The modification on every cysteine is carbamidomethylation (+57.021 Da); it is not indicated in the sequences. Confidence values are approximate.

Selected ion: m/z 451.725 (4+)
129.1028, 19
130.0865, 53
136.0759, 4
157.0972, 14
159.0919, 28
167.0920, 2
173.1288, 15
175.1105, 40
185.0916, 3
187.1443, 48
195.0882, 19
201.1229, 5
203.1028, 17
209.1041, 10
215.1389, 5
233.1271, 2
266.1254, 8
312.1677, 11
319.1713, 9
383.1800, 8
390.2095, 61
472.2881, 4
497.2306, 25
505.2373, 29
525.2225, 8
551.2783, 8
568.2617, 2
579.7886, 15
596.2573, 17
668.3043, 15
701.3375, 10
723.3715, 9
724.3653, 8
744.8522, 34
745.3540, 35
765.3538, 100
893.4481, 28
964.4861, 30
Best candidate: TTISGWGHAKPYDAGSR (confidence 99%)
Modified residues: none
Theoretical neutral mass: 1802.8700 Da
Intensity explained: 77%
Residues the ladder does not order: G5-W6, G15-R17
Fragment matches: {"136.0759": "Y immonium", "159.0919": "W immonium", "167.0920": "internal GH-CO", "173.1288": "internal IS-CO", "175.1105": "a2", "185.0916": "b2-H2O", "187.1443": "internal TI-CO", "195.0882": "internal GH", "201.1229": "internal IS", "203.1028": "b2", "209.1041": "internal HA", "215.1389": "internal TI", "266.1254": "internal GHA", "319.1713": "y3", "383.1800": "y7++", "390.2095": "y4", "505.2373": "y5", "551.2783": "y10++", "579.7886": "y11++", "668.3043": "y6", "701.3375": "y13++", "744.8522": "y14++", "745.3540": "y14++ 13C", "765.3538": "y7", "893.4481": "y8", "964.4861": "y9"}

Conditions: Cleavage enzyme: trypsin. The mass spectrometer used for acquisition was Q Exactive.